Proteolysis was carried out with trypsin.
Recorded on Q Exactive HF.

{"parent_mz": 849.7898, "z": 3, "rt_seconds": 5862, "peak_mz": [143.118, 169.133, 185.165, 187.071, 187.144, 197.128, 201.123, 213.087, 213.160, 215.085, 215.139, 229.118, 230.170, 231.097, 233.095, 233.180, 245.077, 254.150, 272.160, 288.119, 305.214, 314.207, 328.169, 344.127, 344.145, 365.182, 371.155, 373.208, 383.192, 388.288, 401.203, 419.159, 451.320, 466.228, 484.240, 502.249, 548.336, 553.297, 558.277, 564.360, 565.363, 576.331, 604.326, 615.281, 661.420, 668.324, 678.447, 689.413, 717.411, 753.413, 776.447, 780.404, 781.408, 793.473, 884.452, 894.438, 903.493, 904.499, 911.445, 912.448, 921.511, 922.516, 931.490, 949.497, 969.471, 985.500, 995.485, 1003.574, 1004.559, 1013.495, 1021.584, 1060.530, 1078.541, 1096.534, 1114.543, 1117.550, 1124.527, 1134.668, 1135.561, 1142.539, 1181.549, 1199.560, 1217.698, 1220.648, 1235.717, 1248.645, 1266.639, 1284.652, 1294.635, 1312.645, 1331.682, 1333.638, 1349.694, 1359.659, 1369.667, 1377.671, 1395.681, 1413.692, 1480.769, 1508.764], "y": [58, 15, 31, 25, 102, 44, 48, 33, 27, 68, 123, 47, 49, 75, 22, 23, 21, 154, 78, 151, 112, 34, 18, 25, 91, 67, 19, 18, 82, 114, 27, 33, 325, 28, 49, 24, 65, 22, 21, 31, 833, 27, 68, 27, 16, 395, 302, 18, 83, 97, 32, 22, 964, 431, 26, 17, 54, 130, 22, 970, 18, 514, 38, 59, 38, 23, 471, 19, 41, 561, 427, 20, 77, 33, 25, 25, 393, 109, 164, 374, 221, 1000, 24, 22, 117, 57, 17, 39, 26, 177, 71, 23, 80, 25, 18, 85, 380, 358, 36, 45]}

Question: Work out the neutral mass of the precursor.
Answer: 2546.348 Da, i.e. (m/z − 1.00728) × 3.

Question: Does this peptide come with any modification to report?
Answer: Yes. Modification list: a TMTpro tag on the N-terminus, oxidation on M1 and a TMTpro tag on K17.

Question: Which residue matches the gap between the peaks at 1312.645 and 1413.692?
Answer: gap=101.047; residue=threonine (T); residue mass=101.048

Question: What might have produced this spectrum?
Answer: (+304.21)-M(+15.99)TDIMTEGITIVEDINK(+304.21), 99%

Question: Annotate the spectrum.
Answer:
  1199.560 b8
  912.448 b5
  781.408 b4
  565.363 y2
  1013.495 b6
  922.516 y5
  995.485 b6-18
  793.473 y4
  1021.584 y6
  668.324 b3
  1124.527 b7-18
  1395.681 b10-18
  1142.539 b7
  1413.692 b10
  451.320 y1
  678.447 y3
  1181.549 b8-18
  1312.645 b9
  1135.561 b8-64
  254.150 int(GIT-18)
  288.119 int(TEG)
  904.499 y5-18
  215.139 int(IT)
  1235.717 y8
  305.214 tag ion
  1134.668 y7
  187.144 int(IT-28)
  753.413 a4
  344.145 int(VED)
  717.411 b4-64
  1349.694 b10-64
  272.160 int(GIT)
  1078.541 b7-64
  231.097 int(TE)
  604.326 b3-64
  215.085 int(MT-18)
  548.336 y2-17
  949.497 b6-64
  1248.645 b9-64
  201.123 int(DI-28)
  229.118 int(DI)
  1508.764 b11-18
  197.128 int(IT-18)
  1004.559 y6-17
  1284.652 a9
  314.207 int(TIV)
  419.159 int(MTEG)
  213.087 int(TE-18)
  776.447 y4-17
  185.165 int(IV-28)
  213.160 int(IV)
  401.203 int(TEGI)
  1294.635 b9-18
  884.452 a5
  1114.543 a7
  187.071 int(EG)
  1217.698 y8-18
  985.500 a6
  233.095 int(MT)
  553.297 b2
  245.077 int(ED)
  1003.574 y6-18
  894.438 b5-18
  661.420 y3-17

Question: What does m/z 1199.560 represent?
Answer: For m/z 1199.560, the assignment is b8: the first 8 residues (MTDIMTEG), charge 1+.